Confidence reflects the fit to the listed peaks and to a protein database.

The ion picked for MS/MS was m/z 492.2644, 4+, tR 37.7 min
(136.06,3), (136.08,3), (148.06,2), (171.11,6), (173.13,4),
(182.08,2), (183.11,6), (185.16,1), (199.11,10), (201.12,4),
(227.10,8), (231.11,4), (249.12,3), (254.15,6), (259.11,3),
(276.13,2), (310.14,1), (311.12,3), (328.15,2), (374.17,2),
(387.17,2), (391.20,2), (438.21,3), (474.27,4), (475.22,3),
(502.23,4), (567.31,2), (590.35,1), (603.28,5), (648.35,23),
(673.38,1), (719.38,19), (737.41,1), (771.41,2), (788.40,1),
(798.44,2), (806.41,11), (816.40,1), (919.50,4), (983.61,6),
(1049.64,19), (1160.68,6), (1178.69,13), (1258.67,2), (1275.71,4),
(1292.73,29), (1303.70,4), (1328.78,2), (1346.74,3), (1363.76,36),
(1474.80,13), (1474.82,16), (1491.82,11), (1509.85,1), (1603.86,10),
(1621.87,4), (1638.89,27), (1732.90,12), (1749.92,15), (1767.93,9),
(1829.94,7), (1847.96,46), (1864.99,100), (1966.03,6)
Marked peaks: [(148.06, "y1"), (311.12, "y2"), (567.31, "y4"), (1049.64, "y8"), (1178.69, "y9"), (1292.73, "y10"), (1363.76, "y11"), (1491.82, "y12"), (1638.89, "y13"), (1767.93, "y14"), (1864.99, "y15"), (199.11, "b2"), (328.15, "b3"), (475.22, "b4"), (603.28, "b5"), (1160.68, "y9-H2O"), (1275.71, "y10-NH3"), (1346.74, "y11-NH3"), (673.38, "y11-H2O^2+"), (1474.80, "y12-NH3"), (737.41, "y12-H2O^2+"), (1621.87, "y13-NH3"), (1749.92, "y14-H2O"), (1847.96, "y15-NH3"), (310.14, "b3-H2O"), (171.11, "a2"), (1966.03, "precursor"), (227.10, "int. PE"), (276.13, "int. FQ"), (374.17, "int. PEF"), (502.23, "int. PEFQ"), (136.08, "imm(Y)")]
Suggested sequence: TPEFQANEVRKVKKYE
Conf.: confident
Calculated mass: 1965.0320 Da; Precursor error: -1.8 ppm; Protein: Inosine-5'-monophosphate dehydrogenase 2 (IMPDH2, P12268); Protein positions: 96-111; Taxon: Homo sapiens

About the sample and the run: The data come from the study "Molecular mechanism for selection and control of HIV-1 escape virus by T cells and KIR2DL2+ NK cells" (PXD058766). The study's record names Homo sapiens and Human immunodeficiency virus 1. Sample conditions: strain: CD4.221-C*12:02; material: B lymphoblastoid cells; treatment: HIV-1 NL4-3 infection; genotype: virus wild type; time: 3 days post infection; extract: HLA class I peptides (W6/32 immunoprecipitation); fraction: even fraction pool. Data were acquired on peptides that had not been treated with a protease. What were the spectra measured on? Q Exactive HF.